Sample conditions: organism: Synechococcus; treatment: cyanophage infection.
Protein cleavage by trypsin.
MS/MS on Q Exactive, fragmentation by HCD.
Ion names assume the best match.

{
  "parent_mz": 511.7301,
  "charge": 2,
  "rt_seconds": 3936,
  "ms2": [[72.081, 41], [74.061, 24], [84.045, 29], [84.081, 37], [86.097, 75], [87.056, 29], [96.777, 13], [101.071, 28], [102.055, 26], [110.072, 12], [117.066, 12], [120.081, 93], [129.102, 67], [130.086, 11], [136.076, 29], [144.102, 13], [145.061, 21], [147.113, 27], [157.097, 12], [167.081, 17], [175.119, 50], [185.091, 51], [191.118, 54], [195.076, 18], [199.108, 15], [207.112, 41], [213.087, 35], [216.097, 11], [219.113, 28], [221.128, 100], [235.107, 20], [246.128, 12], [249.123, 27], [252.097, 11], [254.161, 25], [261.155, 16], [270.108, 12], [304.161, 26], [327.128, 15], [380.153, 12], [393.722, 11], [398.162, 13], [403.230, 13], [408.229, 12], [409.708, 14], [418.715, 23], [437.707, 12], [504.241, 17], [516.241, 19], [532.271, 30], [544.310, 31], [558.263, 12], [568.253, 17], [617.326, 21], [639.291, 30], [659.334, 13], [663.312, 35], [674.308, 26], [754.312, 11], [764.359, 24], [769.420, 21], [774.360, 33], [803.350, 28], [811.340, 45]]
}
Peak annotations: 175.119 [y1 +R] | 403.230 [y3 +ID] | 532.271 [y4 +E] | 663.312 [y5 +M] | 764.359 [y6 +T] | 145.061 [b2 +SG] | 117.066 [a2] | 74.061 [immonium T] | 84.045 [immonium E-H2O] | 86.097 [immonium L/I] | 87.056 [immonium N] | 102.055 [immonium E]
Call: SGNTMEIDR
Confidence in the match: 0.90
Mods: none
Monoisotopic mass: 1021.4499 Da
Precursor error: -4.1 ppm
Matched intensity: 22%
Measured neutral mass: 1021.446 Da
Cleavage: one end was not made by the enzyme